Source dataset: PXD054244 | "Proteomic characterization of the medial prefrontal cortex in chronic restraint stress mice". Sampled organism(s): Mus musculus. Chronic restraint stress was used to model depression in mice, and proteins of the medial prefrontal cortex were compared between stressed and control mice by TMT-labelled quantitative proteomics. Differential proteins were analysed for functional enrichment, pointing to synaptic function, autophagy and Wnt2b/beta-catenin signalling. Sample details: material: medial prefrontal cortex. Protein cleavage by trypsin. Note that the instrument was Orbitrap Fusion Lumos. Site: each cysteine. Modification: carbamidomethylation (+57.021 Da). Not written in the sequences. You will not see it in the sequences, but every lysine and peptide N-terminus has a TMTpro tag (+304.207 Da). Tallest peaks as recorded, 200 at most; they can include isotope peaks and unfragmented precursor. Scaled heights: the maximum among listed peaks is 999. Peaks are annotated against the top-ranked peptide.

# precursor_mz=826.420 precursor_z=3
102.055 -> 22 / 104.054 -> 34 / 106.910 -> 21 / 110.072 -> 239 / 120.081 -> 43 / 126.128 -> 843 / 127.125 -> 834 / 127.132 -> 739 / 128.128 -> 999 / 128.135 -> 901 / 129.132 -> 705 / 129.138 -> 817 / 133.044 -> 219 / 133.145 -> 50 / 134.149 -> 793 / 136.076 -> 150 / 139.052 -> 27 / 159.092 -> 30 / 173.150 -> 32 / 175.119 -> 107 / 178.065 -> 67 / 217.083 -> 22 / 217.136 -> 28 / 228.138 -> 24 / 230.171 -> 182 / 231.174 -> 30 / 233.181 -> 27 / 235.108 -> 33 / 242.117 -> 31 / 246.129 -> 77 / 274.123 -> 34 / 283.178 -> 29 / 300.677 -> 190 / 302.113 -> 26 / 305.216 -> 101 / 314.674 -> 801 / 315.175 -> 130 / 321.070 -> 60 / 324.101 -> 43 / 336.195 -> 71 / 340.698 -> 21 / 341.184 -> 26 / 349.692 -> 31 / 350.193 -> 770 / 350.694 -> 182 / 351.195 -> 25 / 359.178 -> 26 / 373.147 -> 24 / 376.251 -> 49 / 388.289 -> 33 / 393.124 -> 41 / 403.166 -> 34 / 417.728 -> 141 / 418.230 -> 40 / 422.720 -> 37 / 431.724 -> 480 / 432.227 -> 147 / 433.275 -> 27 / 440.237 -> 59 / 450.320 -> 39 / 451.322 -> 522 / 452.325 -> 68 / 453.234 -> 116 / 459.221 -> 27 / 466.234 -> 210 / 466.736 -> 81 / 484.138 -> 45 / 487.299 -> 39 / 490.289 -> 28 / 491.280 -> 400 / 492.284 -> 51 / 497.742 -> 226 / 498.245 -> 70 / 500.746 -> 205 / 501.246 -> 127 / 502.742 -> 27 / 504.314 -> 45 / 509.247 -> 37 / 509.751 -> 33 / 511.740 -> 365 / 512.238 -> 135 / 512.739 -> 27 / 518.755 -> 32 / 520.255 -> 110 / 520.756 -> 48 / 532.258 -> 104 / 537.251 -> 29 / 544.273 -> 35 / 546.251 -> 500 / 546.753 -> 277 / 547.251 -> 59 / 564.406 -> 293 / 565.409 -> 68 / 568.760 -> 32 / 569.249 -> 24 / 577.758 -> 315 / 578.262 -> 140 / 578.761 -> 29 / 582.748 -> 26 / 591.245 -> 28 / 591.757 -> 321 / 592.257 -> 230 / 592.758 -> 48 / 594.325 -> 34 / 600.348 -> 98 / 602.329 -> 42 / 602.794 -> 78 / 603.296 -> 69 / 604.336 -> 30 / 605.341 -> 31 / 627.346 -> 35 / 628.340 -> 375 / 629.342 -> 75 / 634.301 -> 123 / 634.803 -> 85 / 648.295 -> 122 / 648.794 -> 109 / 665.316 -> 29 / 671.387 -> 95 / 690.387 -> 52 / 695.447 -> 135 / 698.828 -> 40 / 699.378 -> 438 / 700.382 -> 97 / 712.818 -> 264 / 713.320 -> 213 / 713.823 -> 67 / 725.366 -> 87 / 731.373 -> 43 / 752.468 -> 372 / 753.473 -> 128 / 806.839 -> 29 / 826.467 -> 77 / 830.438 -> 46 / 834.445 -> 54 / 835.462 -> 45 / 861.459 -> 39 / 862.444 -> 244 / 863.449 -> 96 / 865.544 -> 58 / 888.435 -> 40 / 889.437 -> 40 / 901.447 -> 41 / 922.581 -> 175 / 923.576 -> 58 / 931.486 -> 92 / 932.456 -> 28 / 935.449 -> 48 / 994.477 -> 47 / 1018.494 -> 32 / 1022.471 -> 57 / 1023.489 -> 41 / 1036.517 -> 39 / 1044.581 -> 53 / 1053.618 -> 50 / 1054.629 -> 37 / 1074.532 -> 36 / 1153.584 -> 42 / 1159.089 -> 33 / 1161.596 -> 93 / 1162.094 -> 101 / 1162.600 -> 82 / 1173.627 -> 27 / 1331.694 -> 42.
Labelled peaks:
451.322 y1+ +K
564.406 y2+ +I
695.447 y3+ +M
752.468 y4+ +G
433.275 y5++ +L
922.581 y6+ +G
1053.618 y7+ +M
376.251 b1+ +A
491.280 b2+ +D
628.340 b3+ +H
314.674 b3++
699.378 b4+ +A
350.193 b4++
862.444 b5+ +Y
431.724 b5++
1022.471 b6+ +C
511.740 b6++
591.757 b7++ +C
648.295 b8++ +I
712.818 b9++ +E
341.184 b4-H2O++
422.720 b5-H2O++
582.748 b7-H2O++
600.348 a3+
834.445 a5+
994.477 a6+
235.108 internal AY
246.129 internal CI-CO
274.123 internal CI
321.070 internal CC
324.101 internal YC
359.178 internal MGLG
403.166 internal CIE
102.055 imm. E
104.054 imm. M
110.072 imm. H
133.044 imm. C(cam)
136.076 imm. Y
305.216 whole tag
126.128 reporter
127.125 reporter
127.132 reporter
128.128 reporter
128.135 reporter
129.132 reporter
129.138 reporter
133.145 reporter
134.149 reporter
315.175 b3++ iso1
350.694 b4++ iso1
351.195 b4++ iso2
432.227 b5++ iso1
452.325 y1+ iso1
492.284 b2+ iso1
512.238 b6++ iso1
512.739 b6++ iso2
565.409 y2+ iso1
592.257 b7++ iso1
592.758 b7++ iso2
629.342 b3+ iso1
648.794 b8++ iso1
700.382 b4+ iso1
713.320 b9++ iso1
713.823 b9++ iso2
753.473 y4+ iso1
863.449 b5+ iso1
1054.629 y7+ iso1
Proposed peptides:
1) ADHAYCCIEMGLGMIK - very high
Formula: C94[13C]14H175N23[15N]4O30S4
Backbone bonds with an ion: 15 of 15
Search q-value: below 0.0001
Species: Mus musculus
Residues the ladder does not order: none